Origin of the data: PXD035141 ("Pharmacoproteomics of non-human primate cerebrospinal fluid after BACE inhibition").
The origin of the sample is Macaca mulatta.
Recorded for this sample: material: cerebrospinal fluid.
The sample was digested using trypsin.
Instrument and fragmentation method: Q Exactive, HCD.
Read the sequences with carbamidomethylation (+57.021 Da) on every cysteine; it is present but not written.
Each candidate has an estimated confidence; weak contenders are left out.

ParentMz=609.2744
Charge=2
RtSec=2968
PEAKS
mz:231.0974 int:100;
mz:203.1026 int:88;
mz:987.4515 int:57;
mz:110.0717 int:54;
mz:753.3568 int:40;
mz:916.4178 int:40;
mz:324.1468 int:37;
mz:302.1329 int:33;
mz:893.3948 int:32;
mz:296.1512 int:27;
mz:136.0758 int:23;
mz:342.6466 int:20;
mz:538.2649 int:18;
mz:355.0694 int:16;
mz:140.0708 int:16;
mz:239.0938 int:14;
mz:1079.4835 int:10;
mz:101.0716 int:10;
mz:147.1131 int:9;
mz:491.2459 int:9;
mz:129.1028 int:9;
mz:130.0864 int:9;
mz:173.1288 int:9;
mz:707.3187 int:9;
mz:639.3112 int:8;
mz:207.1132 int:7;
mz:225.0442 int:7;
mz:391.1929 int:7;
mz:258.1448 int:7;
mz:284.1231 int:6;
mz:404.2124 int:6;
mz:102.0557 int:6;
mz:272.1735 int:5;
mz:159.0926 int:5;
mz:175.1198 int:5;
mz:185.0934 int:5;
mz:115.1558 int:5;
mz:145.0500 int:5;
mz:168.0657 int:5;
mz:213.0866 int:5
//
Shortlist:
#1 TEAYNTFSER (secure)
Modifications: none | Elemental formula: C52H76N14O20 | Precursor error: -1.5 ppm | Matched intensity: 56% | Bonds covered: 7 of 9 | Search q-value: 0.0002 | Measured neutral mass: 1216.534 Da
What each peak is:
102.0557,immonium E
136.0758,immonium Y
175.1198,y1
203.1026,a2
213.0866,b2-H2O
231.0974,b2
284.1231,b3-H2O
302.1329,b3
391.1929,y3
538.2649,y4
639.3112,y5
753.3568,y6
916.4178,y7
987.4515,y8